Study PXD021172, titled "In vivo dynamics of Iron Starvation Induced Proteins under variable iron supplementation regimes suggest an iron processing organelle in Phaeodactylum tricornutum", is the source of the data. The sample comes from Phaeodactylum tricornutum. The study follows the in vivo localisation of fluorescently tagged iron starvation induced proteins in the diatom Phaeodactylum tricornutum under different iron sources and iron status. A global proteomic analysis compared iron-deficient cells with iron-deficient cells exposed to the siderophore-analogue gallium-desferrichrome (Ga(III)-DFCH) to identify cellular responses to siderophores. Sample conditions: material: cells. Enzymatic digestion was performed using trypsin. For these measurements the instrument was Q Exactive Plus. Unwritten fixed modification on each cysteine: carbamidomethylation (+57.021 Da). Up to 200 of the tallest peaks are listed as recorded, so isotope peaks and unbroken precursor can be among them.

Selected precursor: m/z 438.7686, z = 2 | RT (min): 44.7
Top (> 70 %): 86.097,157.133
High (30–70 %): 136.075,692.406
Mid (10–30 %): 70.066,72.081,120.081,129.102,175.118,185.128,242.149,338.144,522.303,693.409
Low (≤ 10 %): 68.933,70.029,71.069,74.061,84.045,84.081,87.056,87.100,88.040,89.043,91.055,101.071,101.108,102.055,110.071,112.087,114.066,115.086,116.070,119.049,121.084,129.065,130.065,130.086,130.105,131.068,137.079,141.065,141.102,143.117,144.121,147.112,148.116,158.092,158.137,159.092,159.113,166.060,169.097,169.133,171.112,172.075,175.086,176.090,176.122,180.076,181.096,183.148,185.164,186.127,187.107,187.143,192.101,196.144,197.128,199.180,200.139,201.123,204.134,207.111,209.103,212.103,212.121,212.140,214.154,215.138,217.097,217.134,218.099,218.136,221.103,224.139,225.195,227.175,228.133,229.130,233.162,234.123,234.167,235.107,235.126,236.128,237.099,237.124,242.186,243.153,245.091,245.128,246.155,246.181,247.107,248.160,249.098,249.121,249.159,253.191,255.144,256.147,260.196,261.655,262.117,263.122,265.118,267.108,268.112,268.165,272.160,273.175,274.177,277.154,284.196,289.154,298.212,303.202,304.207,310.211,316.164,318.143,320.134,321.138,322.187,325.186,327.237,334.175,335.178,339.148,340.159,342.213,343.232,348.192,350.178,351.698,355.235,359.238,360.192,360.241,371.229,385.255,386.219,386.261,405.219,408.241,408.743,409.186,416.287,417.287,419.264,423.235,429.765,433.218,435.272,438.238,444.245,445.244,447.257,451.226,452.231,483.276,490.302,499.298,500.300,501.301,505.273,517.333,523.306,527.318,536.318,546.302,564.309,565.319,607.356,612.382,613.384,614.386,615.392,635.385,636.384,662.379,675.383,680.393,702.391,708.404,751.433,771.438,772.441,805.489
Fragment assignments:
175.118 → y1 +R
246.155 → y2 +A
359.238 → y3 +L
522.303 → y4 +Y
261.655 → y4^2+
635.385 → y5 +L
692.406 → y6 +G
805.489 → y7 +L
185.128 → b2 +AL
242.149 → b3 +G
355.235 → b4 +L
158.092 → y1-NH3
229.130 → y2-NH3
342.213 → y3-NH3
505.273 → y4-NH3
675.383 → y6-NH3
224.139 → b3-H2O
157.133 → a2
214.154 → a3
327.237 → a4
429.765 → precursor-H2O^2+
143.117 → LG-CO internal
171.112 → LG internal
249.159 → LY-CO internal
277.154 → LY internal
284.196 → LGL internal
334.175 → GLY internal
348.192 → YLA internal
447.257 → LGLY internal
86.097 → imm L/I
112.087 → imm R-NH3
136.075 → imm Y
87.100 → imm L/I isotope
137.079 → imm Y isotope
144.121 → LG-CO internal isotope
158.137 → a2 isotope
176.122 → y1 isotope
243.153 → b3 isotope
335.178 → GLY internal isotope
360.241 → y3 isotope
523.306 → y4 isotope
636.384 → y5 isotope
693.409 → y6 isotope
Best hit: ALGLYLAR
Chance of being right: 0.99
Could also be: -
Mods: none | Calculated mass: 875.5229 Da | Precursor error: -0.3 ppm | Share of listed intensity explained: 60% | Bonds covered: 7 of 7 | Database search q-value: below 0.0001 | Protein match: Uncharacterized protein (PTTT1_LOCUS9437, A0A8J9SGI1) | Position in protein: 80-87 | Measured neutral mass: 875.523 Da | Stretches of unproven order: none
Looks chimeric with: EHALLAYTLGVK, 3+, precursor 438.92. Ions: y1 147.112, y2 246.181, b2 267.108, y3 303.202, b3 338.144, y4 416.287, b4 451.226, y5 517.333, b5 564.309, y6 680.393, y7 751.433